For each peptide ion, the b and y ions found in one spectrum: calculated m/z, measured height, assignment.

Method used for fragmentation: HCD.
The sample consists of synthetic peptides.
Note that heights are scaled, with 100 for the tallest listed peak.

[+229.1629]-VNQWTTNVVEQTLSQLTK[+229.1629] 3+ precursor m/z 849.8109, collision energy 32
x: 329.239; height: 6; annotation: b1,
x: 376.276; height: 57; annotation: y1,
x: 477.323; height: 100; annotation: y2,
x: 571.340; height: 8; annotation: b3,
x: 590.407; height: 50; annotation: y3,
x: 718.466; height: 32; annotation: y4,
x: 757.419; height: 13; annotation: b4,
x: 805.498; height: 95; annotation: y5,
x: 858.467; height: 17; annotation: b5,
x: 918.582; height: 32; annotation: y6,
x: 959.515; height: 15; annotation: b6,
x: 1019.630; height: 12; annotation: y7,
x: 1073.558; height: 30; annotation: b7,
x: 1147.688; height: 9; annotation: y8,
x: 1172.626; height: 48; annotation: b8,
x: 1271.695; height: 44; annotation: b9,
x: 1276.731; height: 8; annotation: y9,
x: 1400.737; height: 27; annotation: b10,
x: 1528.796; height: 8; annotation: b11

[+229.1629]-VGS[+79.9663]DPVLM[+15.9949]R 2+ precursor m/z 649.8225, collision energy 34
x: 175.119; height: 45; annotation: y1,
x: 322.154; height: 6; annotation: y2,
x: 329.239; height: 28; annotation: b1,
x: 386.260; height: 12; annotation: b2,
x: 435.238; height: 4; annotation: y3,
x: 534.307; height: 4; annotation: y4,
x: 631.360; height: 100; annotation: y5,
x: 668.285; height: 63; annotation: b4,
x: 746.387; height: 6; annotation: y6,
x: 864.407; height: 9; annotation: b6,
x: 977.491; height: 6; annotation: b7

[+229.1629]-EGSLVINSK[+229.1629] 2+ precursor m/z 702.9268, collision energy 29
x: 359.213; height: 62; annotation: b1,
x: 376.276; height: 46; annotation: y1,
x: 416.234; height: 14; annotation: b2,
x: 463.308; height: 24; annotation: y2,
x: 503.266; height: 17; annotation: b3,
x: 577.351; height: 75; annotation: y3,
x: 616.350; height: 66; annotation: b4,
x: 690.435; height: 97; annotation: y4,
x: 715.419; height: 100; annotation: b5,
x: 789.503; height: 39; annotation: y5,
x: 828.503; height: 52; annotation: b6,
x: 902.587; height: 12; annotation: y6,
x: 942.546; height: 18; annotation: b7,
x: 1029.578; height: 18; annotation: b8,
x: 1046.641; height: 71; annotation: y8

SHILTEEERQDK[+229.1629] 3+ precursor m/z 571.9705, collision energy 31
x: 225.098; height: 100; annotation: b2,
x: 338.182; height: 24; annotation: b3,
x: 376.276; height: 14; annotation: y1,
x: 388.235; height: 9; annotation: y4²⁺,
x: 451.266; height: 1; annotation: b4,
x: 452.756; height: 15; annotation: y5²⁺,
x: 491.303; height: 5; annotation: y2,
x: 517.277; height: 7; annotation: y6²⁺,
x: 581.799; height: 6; annotation: y7²⁺

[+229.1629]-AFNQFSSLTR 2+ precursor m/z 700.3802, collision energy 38
x: 175.119; height: 100; annotation: y1,
x: 276.167; height: 15; annotation: y2,
x: 282.161; height: 2; annotation: y5²⁺,
x: 301.207; height: 80; annotation: b1,
x: 389.251; height: 8; annotation: y3,
x: 419.725; height: 5; annotation: y7²⁺,
x: 448.276; height: 29; annotation: b2,
x: 476.283; height: 8; annotation: y4,
x: 562.319; height: 28; annotation: b3,
x: 563.315; height: 20; annotation: y5,
x: 690.377; height: 50; annotation: b4,
x: 710.383; height: 11; annotation: y6,
x: 837.446; height: 13; annotation: b5,
x: 838.442; height: 15; annotation: y7,
x: 924.478; height: 11; annotation: b6,
x: 952.485; height: 11; annotation: y8,
x: 1011.510; height: 15; annotation: b7,
x: 1099.553; height: 17; annotation: y9,
x: 1124.594; height: 4; annotation: b8,
x: 1225.641; height: 12; annotation: b9

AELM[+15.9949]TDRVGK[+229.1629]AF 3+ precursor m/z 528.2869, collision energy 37
x: 166.086; height: 11; annotation: y1,
x: 201.087; height: 39; annotation: b2,
x: 237.123; height: 3; annotation: y2,
x: 314.171; height: 4; annotation: b3,
x: 453.790; height: 28; annotation: y6²⁺,
x: 511.303; height: 26; annotation: y7²⁺,
x: 561.827; height: 100; annotation: y8²⁺,
x: 635.345; height: 61; annotation: y9²⁺,
x: 651.403; height: 26; annotation: y4,
x: 673.869; height: 3; annotation: b10²⁺,
x: 691.887; height: 43; annotation: y10²⁺,
x: 750.471; height: 12; annotation: y5,
x: 756.408; height: 4; annotation: y11²⁺

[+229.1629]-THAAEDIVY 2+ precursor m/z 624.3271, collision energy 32
x: 182.081; height: 2; annotation: y1,
x: 281.150; height: 3; annotation: y2,
x: 305.679; height: 4; annotation: b4²⁺,
x: 370.200; height: 5; annotation: b5²⁺,
x: 427.714; height: 100; annotation: b6²⁺,
x: 468.277; height: 3; annotation: b2,
x: 484.256; height: 7; annotation: b7²⁺,
x: 539.314; height: 3; annotation: b3,
x: 610.351; height: 3; annotation: b4,
x: 739.394; height: 2; annotation: b5,
x: 854.421; height: 22; annotation: b6,
x: 967.505; height: 6; annotation: b7

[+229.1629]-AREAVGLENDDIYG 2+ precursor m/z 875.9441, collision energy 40
x: 239.103; height: 15; annotation: y2,
x: 301.207; height: 4; annotation: b1,
x: 457.308; height: 4; annotation: b2,
x: 463.785; height: 12; annotation: b7²⁺,
x: 528.306; height: 23; annotation: b8²⁺,
x: 585.327; height: 13; annotation: b9²⁺,
x: 586.351; height: 4; annotation: b3,
x: 642.841; height: 41; annotation: b10²⁺,
x: 657.388; height: 5; annotation: b4,
x: 700.354; height: 100; annotation: b11²⁺,
x: 756.457; height: 5; annotation: b5,
x: 756.896; height: 1; annotation: b12²⁺,
x: 813.478; height: 10; annotation: b6,
x: 926.562; height: 5; annotation: b7,
x: 1055.605; height: 7; annotation: b8,
x: 1169.648; height: 3; annotation: b9,
x: 1284.675; height: 7; annotation: b10,
x: 1399.702; height: 24; annotation: b11

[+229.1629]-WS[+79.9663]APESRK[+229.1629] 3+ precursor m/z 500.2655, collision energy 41
x: 266.692; height: 2; annotation: y2²⁺,
x: 310.208; height: 100; annotation: y3²⁺,
x: 376.276; height: 37; annotation: y1,
x: 416.250; height: 13; annotation: b1,
x: 423.256; height: 11; annotation: y5²⁺,
x: 458.774; height: 10; annotation: y6²⁺,
x: 542.273; height: 1; annotation: y7²⁺,
x: 845.504; height: 3; annotation: y5

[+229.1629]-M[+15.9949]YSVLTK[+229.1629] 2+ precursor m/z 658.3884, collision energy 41
x: 376.276; height: 100; annotation: y1,
x: 377.206; height: 25; annotation: b1,
x: 477.323; height: 89; annotation: y2,
x: 540.269; height: 6; annotation: b2,
x: 590.407; height: 89; annotation: y3,
x: 627.301; height: 14; annotation: b3,
x: 689.476; height: 42; annotation: y4,
x: 726.369; height: 12; annotation: b4,
x: 776.508; height: 52; annotation: y5,
x: 839.453; height: 4; annotation: b5,
x: 939.571; height: 46; annotation: y6